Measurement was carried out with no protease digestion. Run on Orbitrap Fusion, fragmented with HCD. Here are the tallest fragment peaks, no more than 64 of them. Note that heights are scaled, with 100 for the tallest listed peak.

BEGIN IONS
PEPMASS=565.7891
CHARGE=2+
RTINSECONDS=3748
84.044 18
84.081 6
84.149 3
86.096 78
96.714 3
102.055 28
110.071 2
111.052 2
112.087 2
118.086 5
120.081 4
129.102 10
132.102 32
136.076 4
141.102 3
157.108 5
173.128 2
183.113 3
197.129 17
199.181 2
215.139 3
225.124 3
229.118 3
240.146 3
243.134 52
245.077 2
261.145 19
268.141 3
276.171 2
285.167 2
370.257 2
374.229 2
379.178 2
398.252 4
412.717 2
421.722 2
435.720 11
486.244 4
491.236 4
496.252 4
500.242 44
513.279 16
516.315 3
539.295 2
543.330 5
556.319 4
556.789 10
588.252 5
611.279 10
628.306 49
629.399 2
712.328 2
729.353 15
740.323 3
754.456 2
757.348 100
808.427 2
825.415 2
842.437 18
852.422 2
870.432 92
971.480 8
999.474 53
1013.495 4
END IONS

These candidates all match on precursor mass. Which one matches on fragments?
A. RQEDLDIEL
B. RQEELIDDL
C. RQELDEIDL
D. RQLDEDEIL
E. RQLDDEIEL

Option E, RQLDDEIEL. Count of matched b and y ions: 10 for A, 4 for B, 4 for C, 9 for D and 13 for E.

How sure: 0.99
Ions assigned: {"132.102": "y1", "261.145": "y2", "374.229": "y3", "285.167": "b2", "398.252": "b3", "513.279": "b4", "628.306": "b5", "757.348": "b6", "379.178": "b6++", "870.432": "b7", "435.720": "b7++", "999.474": "b8", "500.242": "b8++", "243.134": "y2-H2O", "268.141": "b2-NH3", "496.252": "b4-NH3", "611.279": "b5-NH3", "740.323": "b6-NH3", "852.422": "b7-H2O", "491.236": "b8-H2O++", "370.257": "a3", "729.353": "a6", "842.437": "a7", "971.480": "a8", "556.789": "precursor-H2O++", "229.118": "int(LD)", "245.077": "int(DE)", "84.044": "imm(E-H2O)", "86.096": "imm(L/I)", "102.055": "imm(E)", "112.087": "imm(R-NH3)"}